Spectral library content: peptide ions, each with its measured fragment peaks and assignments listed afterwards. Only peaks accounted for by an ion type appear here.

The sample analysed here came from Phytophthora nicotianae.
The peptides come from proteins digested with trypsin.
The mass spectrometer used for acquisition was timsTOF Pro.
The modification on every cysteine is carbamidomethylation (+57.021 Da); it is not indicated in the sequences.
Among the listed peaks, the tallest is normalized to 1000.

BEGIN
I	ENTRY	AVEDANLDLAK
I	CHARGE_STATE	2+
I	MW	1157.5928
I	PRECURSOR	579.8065
#m/z	RA	label
415.188	20	b4
446.265	41	y4
544.293	86	y10 2+
559.345	90	y5
673.391	207	y6
713.348	14	b7
744.432	255	y7
842.435	59	y8-NH3
859.456	607	y8
941.451	16	b9
970.490	166	y9-H2O
971.474	49	y9-NH3
988.496	1000	y9
1087.556	26	y10
END
Match probability: 99%

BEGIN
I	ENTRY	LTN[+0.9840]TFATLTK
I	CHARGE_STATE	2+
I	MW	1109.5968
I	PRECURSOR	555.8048
#m/z	RA	label
490.262	24	y9-H2O 2+
533.330	79	y5
560.273	12	b5-H2O
631.314	40	b6-H2O
649.321	12	b6
680.399	301	y6
732.361	67	b7-H2O
750.368	33	b7
781.448	120	y7
878.457	35	y8-H2O
896.473	1000	y8
979.509	68	y9-H2O
997.520	518	y9
END
Match probability: 99%

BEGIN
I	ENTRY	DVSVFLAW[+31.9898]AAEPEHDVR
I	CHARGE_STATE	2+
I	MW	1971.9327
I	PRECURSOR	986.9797
#m/z	RA	label
526.273	13	y4
548.272	22	b5
633.359	11	a6
661.359	17	b6
704.403	10	a7
732.389	24	b7
752.375	48	y6
881.420	30	y7
950.464	18	b8
952.453	39	y8
1023.481	50	y9
1241.574	17	y10
1312.609	18	y11
1572.752	26	y13
1972.946	1000	precursor
END
Match probability: 90%

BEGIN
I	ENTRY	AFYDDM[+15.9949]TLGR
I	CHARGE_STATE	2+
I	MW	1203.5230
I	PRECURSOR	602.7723
#m/z	RA	label
219.116	11	b2
232.141	17	y2
345.229	35	y3
378.101	11	internal DDM[+15.9949]
394.127	23	internal YDD
426.171	14	internal FYD
428.264	13	y4-H2O
446.275	66	y4
497.204	18	b4
529.311	30	y5-CH4SO
593.313	95	y5
612.234	11	b5
644.339	101	y6-CH4SO
690.335	31	y6-H2O
691.305	11	y6-NH3
708.336	236	y6
759.367	206	y7-CH4SO
805.355	47	y7-H2O
823.366	703	y7
922.430	273	y8-CH4SO
968.420	81	y8-H2O
986.432	1000	y8
1115.486	12	y9-H2O
1133.495	150	y9
1204.536	96	precursor
END
Match probability: 99%